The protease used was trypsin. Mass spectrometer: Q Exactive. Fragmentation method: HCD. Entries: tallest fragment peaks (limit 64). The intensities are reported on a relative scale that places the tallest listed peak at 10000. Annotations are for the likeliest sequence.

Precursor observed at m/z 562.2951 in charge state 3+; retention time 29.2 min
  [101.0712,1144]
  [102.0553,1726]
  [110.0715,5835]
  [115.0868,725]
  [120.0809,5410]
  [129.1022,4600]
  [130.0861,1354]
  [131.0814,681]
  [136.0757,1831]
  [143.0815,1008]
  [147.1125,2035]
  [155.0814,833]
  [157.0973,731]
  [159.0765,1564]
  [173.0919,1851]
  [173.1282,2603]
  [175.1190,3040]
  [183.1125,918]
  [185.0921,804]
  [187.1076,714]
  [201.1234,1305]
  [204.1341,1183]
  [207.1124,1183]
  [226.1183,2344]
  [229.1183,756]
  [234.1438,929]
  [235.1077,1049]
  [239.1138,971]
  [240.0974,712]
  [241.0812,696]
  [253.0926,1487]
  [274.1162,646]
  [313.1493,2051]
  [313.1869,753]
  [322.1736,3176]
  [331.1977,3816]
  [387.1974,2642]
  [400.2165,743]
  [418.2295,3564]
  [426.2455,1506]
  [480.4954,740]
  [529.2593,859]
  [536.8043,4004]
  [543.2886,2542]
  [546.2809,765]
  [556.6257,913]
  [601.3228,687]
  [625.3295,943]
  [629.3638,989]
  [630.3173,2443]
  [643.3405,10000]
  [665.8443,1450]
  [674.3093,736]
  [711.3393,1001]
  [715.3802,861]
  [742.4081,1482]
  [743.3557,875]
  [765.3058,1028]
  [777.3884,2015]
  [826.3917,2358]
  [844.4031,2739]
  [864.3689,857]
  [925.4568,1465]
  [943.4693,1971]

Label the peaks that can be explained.
immonium Q: 101.07
immonium E: 102.06
y1-H2O: 129.10
y1-NH3: 130.09
y1: 147.11
y3-H2O²⁺: 157.10
y2: 234.14
internal PQS: 313.15
y3-H2O: 313.19
y6²⁺: 322.17
y3: 331.20
y4-H2O: 400.22
y4: 418.23
y5-NH3: 529.26
p-NH3³⁺: 556.63
y6-H2O: 625.33
y6: 643.34
y7: 742.41
b6: 743.36
b7-H2O: 826.39
b7: 844.40
b8-H2O: 925.46
b8: 943.47

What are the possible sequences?
* KVQEEETVVPQSPSK - very high, 99%

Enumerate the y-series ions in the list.
y1, y2, y3, y4, y6 and y7.

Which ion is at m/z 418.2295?
The m/z 418.2295 peak is y4, meaning the last 4 residues (SPSK), charge 1+.